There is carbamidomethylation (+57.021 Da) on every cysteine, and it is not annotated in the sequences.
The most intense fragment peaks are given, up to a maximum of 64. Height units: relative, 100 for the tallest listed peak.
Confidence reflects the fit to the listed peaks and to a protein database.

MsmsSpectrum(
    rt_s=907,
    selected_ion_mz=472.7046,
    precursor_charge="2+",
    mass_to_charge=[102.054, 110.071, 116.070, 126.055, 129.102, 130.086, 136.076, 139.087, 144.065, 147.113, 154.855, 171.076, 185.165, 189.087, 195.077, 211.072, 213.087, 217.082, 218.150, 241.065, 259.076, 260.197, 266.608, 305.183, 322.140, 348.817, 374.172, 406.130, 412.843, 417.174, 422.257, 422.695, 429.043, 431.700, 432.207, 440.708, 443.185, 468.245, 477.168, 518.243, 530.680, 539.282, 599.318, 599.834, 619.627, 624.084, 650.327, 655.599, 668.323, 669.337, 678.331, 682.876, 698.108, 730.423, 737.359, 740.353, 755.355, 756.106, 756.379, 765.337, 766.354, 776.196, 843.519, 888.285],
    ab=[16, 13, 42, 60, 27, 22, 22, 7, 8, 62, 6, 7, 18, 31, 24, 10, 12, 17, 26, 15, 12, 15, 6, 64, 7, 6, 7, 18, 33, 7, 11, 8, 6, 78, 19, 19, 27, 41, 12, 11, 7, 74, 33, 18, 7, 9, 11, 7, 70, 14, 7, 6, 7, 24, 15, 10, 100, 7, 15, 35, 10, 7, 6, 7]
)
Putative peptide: (+42.01)-M(+15.99)SEAYSAK
Assignment confidence: 0.99
Alternatives: none
PTMs: acetylation on the N-terminus and oxidation on M1
Monoisotopic mass: 943.3957 Da
Precursor error: -1.1 ppm
Backbone bonds with an ion: 7 of 7
Protein: Dihydropyrimidine dehydrogenase [NADP(+)] (DPYD, Q12882)
Species: Homo sapiens
Peak assignments:
mz,ion
102.05,imm. E
129.10,y1-H2O+
130.09,y1-NH3+
136.08,imm. Y
147.11,y1+
189.09,int SE-CO
213.09,b2-CH4SO+
217.08,int SE
218.15,y2+
259.08,b2-H2O+
305.18,y3+
322.14,int AYS
406.13,b3+
440.71,parent-CH4SO++
468.25,y4+
477.17,b4+
539.28,y5+
668.32,y6+
755.36,y7+

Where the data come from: The origin of the sample is Homo sapiens. The proteins underwent trypsin digestion. The technique used to fragment the peptides was HCD.